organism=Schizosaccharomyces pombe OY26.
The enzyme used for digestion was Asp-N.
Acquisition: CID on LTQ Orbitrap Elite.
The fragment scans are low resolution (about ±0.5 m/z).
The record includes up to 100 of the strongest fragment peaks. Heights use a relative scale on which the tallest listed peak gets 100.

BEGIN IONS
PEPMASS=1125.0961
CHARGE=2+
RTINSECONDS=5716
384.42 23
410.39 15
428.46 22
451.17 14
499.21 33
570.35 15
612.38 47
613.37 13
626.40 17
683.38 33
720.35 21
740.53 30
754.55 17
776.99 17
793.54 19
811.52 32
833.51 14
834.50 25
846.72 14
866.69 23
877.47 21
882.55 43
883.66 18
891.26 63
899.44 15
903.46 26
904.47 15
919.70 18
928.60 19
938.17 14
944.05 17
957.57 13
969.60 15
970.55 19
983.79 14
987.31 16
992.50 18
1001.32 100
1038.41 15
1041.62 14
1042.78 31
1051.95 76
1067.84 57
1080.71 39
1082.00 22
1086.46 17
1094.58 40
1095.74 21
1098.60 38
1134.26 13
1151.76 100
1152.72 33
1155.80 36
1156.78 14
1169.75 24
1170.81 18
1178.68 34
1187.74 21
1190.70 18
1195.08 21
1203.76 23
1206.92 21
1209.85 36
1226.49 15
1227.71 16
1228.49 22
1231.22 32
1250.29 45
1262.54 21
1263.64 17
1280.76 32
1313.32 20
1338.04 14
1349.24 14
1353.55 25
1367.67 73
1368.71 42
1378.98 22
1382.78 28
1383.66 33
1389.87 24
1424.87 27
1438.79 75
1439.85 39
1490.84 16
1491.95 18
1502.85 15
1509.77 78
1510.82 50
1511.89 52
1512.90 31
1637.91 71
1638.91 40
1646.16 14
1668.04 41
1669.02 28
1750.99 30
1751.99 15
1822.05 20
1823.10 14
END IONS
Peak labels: 410.39 -> b4-H2O, 428.46 -> b4, 451.17 -> y4-H2O, 499.21 -> b5, 612.38 -> b6, 613.37 -> b6 13C, 740.53 -> b7, 793.54 -> b8-H2O, 811.52 -> b8, 866.69 -> y8, 882.55 -> b9, 883.66 -> b9 13C, 891.26 -> b18²⁺, 969.60 -> b10, 1001.32 -> b20²⁺, 1067.84 -> y21²⁺, 1080.71 -> b11-H2O, 1094.58 -> y10, 1095.74 -> y10 13C, 1098.60 -> b11, 1151.76 -> y11, 1152.72 -> y11 13C, 1155.80 -> b12, 1156.78 -> b12 13C, 1280.76 -> y12, 1367.67 -> y13, 1368.71 -> y13 13C, 1383.66 -> b14, 1438.79 -> y14, 1439.85 -> y14 13C, 1509.77 -> y15, 1510.82 -> y15 13C, 1511.89 -> b15, 1512.90 -> b15 13C, 1637.91 -> y16, 1638.91 -> y16 13C, 1668.04 -> b17, 1669.02 -> b17 13C, 1750.99 -> y17, 1751.99 -> y17 13C, 1822.05 -> y18, 1823.10 -> y18 13C
Proposed peptides: {"DIKAAIKAASEGPMKGVLGYTE": "99%"}
Error: +0.1 ppm | Share of listed intensity explained: 57% | Cleavages seen: 15 of 21 | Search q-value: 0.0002 | Observed mass: 2248.178 Da | Residues whose order the peaks leave open: I2-A4, P13-M14, G16-V17, G19-Y20, T21-E22